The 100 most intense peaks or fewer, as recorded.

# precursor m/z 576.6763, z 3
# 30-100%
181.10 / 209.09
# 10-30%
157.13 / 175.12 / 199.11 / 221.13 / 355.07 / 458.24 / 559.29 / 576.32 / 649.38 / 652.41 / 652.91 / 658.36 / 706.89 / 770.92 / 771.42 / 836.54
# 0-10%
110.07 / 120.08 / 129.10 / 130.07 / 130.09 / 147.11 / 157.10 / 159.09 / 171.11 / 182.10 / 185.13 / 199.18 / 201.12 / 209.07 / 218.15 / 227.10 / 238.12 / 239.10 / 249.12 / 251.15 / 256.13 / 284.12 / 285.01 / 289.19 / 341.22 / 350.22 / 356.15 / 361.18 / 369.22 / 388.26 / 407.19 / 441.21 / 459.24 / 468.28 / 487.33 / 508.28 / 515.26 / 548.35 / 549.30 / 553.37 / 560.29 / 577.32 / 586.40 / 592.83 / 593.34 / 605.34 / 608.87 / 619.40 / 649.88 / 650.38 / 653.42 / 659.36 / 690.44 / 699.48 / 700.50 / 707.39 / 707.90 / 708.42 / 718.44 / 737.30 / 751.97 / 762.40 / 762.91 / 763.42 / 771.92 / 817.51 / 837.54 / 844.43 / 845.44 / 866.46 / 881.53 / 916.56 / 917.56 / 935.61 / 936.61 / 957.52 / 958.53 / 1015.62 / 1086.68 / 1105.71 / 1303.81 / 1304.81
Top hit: (+42.01)-SPPTPTGLVHLVVVAAK
Est. probability: 99%
Mass error: +5.2 ppm; Backbone bonds with an ion: 12 of 16; Protein's organism: Homo sapiens; Neutral mass: 1727.007 Da; Order not fixed by the main ion series: S1-P2, P3-T4, P5-T6, G7-L8
Annotated peaks: {"110.07": "immonium H", "129.10": "y1-H2O", "130.09": "y1-NH3", "147.11": "y1", "199.11": "a2", "201.12": "y2-NH3", "209.09": "b2-H2O", "218.15": "y2", "227.10": "b2", "238.12": "int. PTG-H2O", "256.13": "int. PTG", "289.19": "y3", "341.22": "int. VVAA", "350.22": "int. LVH", "369.22": "int. PTGL", "388.26": "y4", "407.19": "b4-H2O", "468.28": "int. PTGLV", "487.33": "y5", "553.37": "y11++", "586.40": "y6", "605.34": "int. PTGLVH", "652.41": "y13++", "652.91": "y13++ iso1", "653.42": "y13++ iso2", "699.48": "y7", "836.54": "y8", "837.54": "y8 iso1", "935.61": "y9", "936.61": "y9 iso1", "1105.71": "y11", "1303.81": "y13", "1304.81": "y13 iso1"}

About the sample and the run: The sample was obtained from Homo sapiens. The proteins had been digested by trypsin. Fragmentation type: HCD.